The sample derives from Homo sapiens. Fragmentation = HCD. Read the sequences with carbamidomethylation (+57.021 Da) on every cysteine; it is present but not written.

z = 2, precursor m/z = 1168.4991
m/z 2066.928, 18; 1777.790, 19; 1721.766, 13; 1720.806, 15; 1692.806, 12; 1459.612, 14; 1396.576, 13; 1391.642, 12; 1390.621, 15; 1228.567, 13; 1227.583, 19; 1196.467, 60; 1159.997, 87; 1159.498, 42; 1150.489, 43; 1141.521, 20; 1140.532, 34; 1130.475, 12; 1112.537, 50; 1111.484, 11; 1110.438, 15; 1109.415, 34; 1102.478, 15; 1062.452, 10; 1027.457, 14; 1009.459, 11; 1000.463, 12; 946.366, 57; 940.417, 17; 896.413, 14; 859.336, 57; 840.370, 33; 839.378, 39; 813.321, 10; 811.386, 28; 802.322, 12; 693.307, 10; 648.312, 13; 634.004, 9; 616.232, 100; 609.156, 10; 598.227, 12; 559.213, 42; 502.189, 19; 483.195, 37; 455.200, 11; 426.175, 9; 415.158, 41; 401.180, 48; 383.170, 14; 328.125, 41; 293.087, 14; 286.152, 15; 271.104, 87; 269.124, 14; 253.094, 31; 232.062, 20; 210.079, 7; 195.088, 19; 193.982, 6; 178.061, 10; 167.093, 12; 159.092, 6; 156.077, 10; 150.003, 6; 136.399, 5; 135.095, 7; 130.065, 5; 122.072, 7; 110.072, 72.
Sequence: ERDQFYTSLSYSGWGGSSGHD
Conf.: very high
Formula: C101H138N28O37
Theoretical neutral mass: 2334.9778 Da
Error: +2.5 ppm
Share of listed intensity explained: 69%
Bonds covered: 16 of 20
Source protein: ADP-ribosylhydrolase ARH1 (ADPRH, P54922)
Location: 253-273
Precursor neutral mass: 2334.984 Da
Order taken from the database: E1-R2, Q4-Y6, H20-D21
Peak annotations:
mz,ion
616.232,y7
271.104,y2
1159.997,prec-NH3(2+)
110.072,imm(H)
1196.467,y12
859.336,y9
946.366,y10
1112.537,a9
401.180,b3
1159.498,prec-H2O(2+)
559.213,y6
415.158,y4
328.125,y3
839.378,b6
1140.532,b9
1109.415,y11
253.094,y2-H2O
502.189,y5
1777.790,b15
195.088,int GH
1227.583,b10
940.417,b7
1390.621,b11
286.152,b2
269.124,b2-NH3
1027.457,b8
383.170,b3-H2O
1396.576,y14
802.322,y8
598.227,y7-H2O
167.093,int GH-CO
159.092,imm(W)